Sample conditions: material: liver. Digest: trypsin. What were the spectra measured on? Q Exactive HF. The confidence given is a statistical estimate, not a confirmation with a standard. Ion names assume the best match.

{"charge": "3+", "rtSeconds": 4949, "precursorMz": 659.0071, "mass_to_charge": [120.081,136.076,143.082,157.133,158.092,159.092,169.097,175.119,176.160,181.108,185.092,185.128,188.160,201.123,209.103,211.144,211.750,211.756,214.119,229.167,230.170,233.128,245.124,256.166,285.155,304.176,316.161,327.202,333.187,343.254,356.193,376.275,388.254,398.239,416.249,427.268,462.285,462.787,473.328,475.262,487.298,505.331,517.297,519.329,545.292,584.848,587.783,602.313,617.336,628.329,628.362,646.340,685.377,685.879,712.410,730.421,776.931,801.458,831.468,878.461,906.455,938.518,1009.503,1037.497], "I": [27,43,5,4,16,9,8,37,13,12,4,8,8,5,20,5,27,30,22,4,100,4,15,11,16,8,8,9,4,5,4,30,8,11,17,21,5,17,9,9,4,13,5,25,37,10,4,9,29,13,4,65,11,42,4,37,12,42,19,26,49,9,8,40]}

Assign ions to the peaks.
175.119: y1 +R; 333.187: y3 +AS; 475.262: y5 +AA; 617.336: y7 +AA; 730.421: y8 +L; 801.458: y9 +A; 938.518: y10 +H; 416.249: b1 +[TMT6plex]-W; 545.292: b2 +E; 646.340: b3 +T; 906.455: b5 +PY; 1037.497: b6 +M; 587.783: b7++ +H; 158.092: y1-NH3; 245.124: y2-NH3; 316.161: y3-NH3; 712.410: y8-H2O; 628.329: b3-H2O; 388.254: a1; 517.297: a2; 878.461: a5; 1009.503: a6; 143.082: internal-AA; 157.133: internal-AL-CO; 181.108: internal-HA-CO; 185.128: internal-AL; 209.103: internal-HA; 214.119: internal-AAA; 256.166: internal-ALA; 285.155: internal-AAAA; 327.202: internal-ALAA; 136.076: Y immonium; 159.092: W immonium; 230.170: cleaved tag

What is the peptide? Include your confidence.
[TMT6plex]-WETPYMHALAAAAASR [very high]

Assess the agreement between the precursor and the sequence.
The error is +0.5 ppm relative to the theoretical m/z of 659.0068.

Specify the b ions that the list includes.
b1, b2, b3, b5, b6 and b7.

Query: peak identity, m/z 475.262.
m/z 475.262 is labelled y5, which refers to the last 5 residues (AAASR), charge 1+.